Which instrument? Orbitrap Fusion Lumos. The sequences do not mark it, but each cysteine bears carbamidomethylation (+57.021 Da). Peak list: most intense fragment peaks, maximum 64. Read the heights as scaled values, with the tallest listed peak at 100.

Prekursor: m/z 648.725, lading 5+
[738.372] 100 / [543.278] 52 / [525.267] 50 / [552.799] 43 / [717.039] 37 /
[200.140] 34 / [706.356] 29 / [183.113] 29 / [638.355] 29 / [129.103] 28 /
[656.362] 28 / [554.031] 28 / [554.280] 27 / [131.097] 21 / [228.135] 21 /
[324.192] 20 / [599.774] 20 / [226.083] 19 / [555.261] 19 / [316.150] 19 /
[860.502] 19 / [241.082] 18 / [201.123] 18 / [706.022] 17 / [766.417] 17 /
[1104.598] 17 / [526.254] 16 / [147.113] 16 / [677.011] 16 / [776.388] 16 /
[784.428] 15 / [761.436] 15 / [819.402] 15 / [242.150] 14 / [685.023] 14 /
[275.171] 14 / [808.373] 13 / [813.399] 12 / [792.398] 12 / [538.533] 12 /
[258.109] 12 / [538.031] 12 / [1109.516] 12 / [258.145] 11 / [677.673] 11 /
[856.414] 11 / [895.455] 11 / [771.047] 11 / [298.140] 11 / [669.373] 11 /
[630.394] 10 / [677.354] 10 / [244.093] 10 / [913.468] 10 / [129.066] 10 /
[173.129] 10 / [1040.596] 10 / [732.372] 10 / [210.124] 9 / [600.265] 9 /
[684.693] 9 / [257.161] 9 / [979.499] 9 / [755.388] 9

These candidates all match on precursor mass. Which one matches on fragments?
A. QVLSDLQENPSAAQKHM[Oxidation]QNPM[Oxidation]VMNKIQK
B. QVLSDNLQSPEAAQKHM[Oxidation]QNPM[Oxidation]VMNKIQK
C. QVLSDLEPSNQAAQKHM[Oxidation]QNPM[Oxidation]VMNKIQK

Choice A (QVLSDLQENPSAAQKHM[Oxidation]QNPM[Oxidation]VMNKIQK).

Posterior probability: 0.98
Explained peaks: y1-H2O (129.103), y1 (147.113), internal LS-CO (173.129), internal LS-H2O (183.113), a2 (200.140), internal LS (201.123), b2-H2O (210.124), internal EN-H2O (226.083), b2 (228.135), internal LQ (242.150), internal EN (244.093), y2-H2O (257.161), internal QE (258.109), y2-NH3 (258.145), y2 (275.171), internal LSD-H2O (298.140), internal LSD (316.150), b3-NH3 (324.192), b5-H2O (525.267), b5-NH3 (526.254), b5 (543.278), y9++ (552.799), y5 (630.394), b6-H2O (638.355), b6 (656.362), y17+++ (677.011), y17+++ M+1 (677.354), y18+++ (706.022), y18+++ M+1 (706.356), y19+++ (738.372), y6 (761.436), b7-H2O (766.417), y20+++ (776.388), b7 (784.428), y21+++ (819.402), y7 (860.502), b8-H2O (895.455), b8 (913.468), y16++ (979.499), y9-CH4SO (1040.596), y9 (1104.598)